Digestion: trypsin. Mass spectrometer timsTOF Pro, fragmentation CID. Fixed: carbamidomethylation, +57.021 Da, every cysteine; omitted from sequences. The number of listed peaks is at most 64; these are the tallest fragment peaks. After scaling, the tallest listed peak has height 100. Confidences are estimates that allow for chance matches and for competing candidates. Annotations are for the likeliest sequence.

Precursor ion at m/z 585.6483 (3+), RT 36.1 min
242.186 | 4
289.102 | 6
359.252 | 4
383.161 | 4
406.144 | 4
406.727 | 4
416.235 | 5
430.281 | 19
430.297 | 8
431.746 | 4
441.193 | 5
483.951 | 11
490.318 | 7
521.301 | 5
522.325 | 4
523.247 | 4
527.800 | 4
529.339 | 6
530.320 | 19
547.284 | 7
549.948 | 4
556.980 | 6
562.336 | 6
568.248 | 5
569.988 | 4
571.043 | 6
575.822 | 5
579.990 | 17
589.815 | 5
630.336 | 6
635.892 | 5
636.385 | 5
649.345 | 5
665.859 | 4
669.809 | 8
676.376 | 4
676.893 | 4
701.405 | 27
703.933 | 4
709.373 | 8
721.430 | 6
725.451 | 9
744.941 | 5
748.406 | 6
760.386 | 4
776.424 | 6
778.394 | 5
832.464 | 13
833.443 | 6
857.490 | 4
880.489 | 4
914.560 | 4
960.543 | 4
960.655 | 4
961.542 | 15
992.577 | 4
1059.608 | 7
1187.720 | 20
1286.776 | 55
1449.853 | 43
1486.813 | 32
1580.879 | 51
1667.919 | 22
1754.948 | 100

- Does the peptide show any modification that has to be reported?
  Negative.

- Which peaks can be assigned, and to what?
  {"y4": 430.281, "y7 +DGV": 701.405, "y9 +KM": 960.543, "y10 +V": 1059.608, "y11 +K": 1187.720, "y12 +V": 1286.776, "y13 +Y": 1449.853, "y13^3": 483.951, "y14 +M": 1580.879, "y15 +S": 1667.919, "b5": 568.248, "y10-H2O^2": 521.301, "b7-NH3": 778.394, "parent": 1754.948}

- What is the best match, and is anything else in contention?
  SSMYVKVKMDGVAIAR, probability 0.99